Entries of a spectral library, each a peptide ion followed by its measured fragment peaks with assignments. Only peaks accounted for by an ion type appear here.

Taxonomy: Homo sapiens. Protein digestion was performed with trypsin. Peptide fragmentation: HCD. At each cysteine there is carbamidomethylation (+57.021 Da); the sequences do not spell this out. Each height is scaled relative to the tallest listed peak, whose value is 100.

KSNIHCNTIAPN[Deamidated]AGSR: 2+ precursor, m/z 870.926
[
110.072=6.72% "Imm-H"
175.119=20.32% "y1"
390.209=100.00% "y4"
415.265=9.16% "a4"
443.262=6.25% "b4"
505.240=22.21% "y5"
580.320=21.03% "b5"
585.255=6.41% "y6-NH3"
602.289=40.21% "y6"
649.794=7.58% "y12^2+"
673.328=7.99% "y7"
806.881=6.61% "y15^2+"
861.916=11.27% "precursor-H2O^2+"
862.420=19.63% "precursor-NH3^2+"
887.457=7.93% "y9"
1001.498=7.52% "y10"
1068.536=10.62% "b9"
1139.564=19.98% "b10"
1161.534=28.83% "y11"
1298.596=33.18% "y12"
1351.638=17.69% "b12"
]
Confidence in the match: confident

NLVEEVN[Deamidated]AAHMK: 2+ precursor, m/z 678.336
[
110.072=5.38% "Imm-H"
200.140=100.00% "a2"
201.124=5.82% "int VE-CO"
211.108=3.85% "b2-NH3"
228.134=78.56% "b2"
229.118=11.29% "int VE"
259.092=4.03% "int EE"
269.106=5.99% "int HM"
278.154=7.20% "y2"
309.192=4.56% "b3-H2O"
310.176=6.60% "b3-NH3"
327.203=41.46% "b3"
358.161=7.63% "int VEE"
395.168=5.39% "int N[Deamidated]AAH"
415.212=18.33% "y3"
456.246=5.51% "b4"
486.250=9.98% "y4"
557.288=34.64% "y5"
564.774=5.58% "y10^2+"
585.288=6.07% "b5"
672.315=44.53% "y6"
771.384=27.78% "y7"
882.419=6.75% "y8-H2O"
900.427=26.49% "y8"
1011.454=17.42% "y9-H2O"
1029.470=68.12% "y9"
1128.539=46.36% "y10"
]
Confidence in the match: confident

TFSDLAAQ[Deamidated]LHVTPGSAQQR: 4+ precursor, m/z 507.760
[
120.082=13.04% "Imm-F"
175.121=7.76% "y1"
201.126=7.82% "int VT"
203.069=10.04% "int SD"
221.131=100.00% "a2"
249.126=36.77% "b2"
251.643=7.41% "y4^2+"
295.159=5.09% "y5^2+"
303.181=24.01% "y2"
316.154=11.91% "int SDL"
363.192=8.62% "y7-H2O^2+"
372.198=14.36% "y7^2+"
414.214=8.68% "y3-NH3"
431.241=47.95% "y3"
451.187=6.21% "b4"
502.280=23.21% "y4"
546.261=5.32% "b5-H2O"
564.271=9.06% "b5"
589.312=11.61% "y5"
634.329=7.43% "b12-H2O^2+"
643.330=6.59% "b12^2+"
646.336=11.72% "y6"
652.847=4.69% "y12-H2O^2+"
688.363=12.68% "y13-H2O^2+"
697.370=16.70% "y13^2+"
723.886=14.81% "y14-H2O^2+"
725.382=13.50% "y7-H2O"
732.891=15.15% "y14^2+"
743.386=11.33% "y7"
780.430=5.99% "y15-H2O^2+"
844.437=4.53% "y8"
1285.663=5.55% "b12"
]
Confidence in the match: confident